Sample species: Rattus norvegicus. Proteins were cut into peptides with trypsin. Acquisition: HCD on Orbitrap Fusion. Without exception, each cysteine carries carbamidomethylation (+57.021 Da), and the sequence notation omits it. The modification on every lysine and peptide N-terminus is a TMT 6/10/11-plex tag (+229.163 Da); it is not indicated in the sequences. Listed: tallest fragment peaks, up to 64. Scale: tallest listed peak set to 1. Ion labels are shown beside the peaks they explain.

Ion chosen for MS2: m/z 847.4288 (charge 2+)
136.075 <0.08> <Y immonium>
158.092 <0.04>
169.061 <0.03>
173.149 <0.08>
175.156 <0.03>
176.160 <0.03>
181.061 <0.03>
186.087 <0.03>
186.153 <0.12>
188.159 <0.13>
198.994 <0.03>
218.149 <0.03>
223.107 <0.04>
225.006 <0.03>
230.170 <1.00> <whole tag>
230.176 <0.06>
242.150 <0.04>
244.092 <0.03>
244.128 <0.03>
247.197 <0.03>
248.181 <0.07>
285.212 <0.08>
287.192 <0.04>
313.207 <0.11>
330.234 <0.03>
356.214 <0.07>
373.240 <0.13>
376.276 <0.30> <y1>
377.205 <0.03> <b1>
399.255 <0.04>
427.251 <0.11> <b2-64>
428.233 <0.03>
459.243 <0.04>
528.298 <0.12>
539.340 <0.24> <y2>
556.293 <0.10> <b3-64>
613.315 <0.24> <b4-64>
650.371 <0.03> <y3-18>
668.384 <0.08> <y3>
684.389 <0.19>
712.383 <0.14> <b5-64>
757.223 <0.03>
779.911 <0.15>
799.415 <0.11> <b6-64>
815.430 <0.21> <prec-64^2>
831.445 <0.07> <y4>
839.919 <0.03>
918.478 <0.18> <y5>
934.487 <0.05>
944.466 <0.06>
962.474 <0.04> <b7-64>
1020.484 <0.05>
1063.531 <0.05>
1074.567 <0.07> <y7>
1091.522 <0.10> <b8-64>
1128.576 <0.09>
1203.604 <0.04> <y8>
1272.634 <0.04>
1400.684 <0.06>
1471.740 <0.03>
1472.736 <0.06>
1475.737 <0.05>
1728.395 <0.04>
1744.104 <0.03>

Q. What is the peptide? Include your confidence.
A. M(+15.99)NEGVSYEYK
P(correct): 0.99
Competing matches: none in contention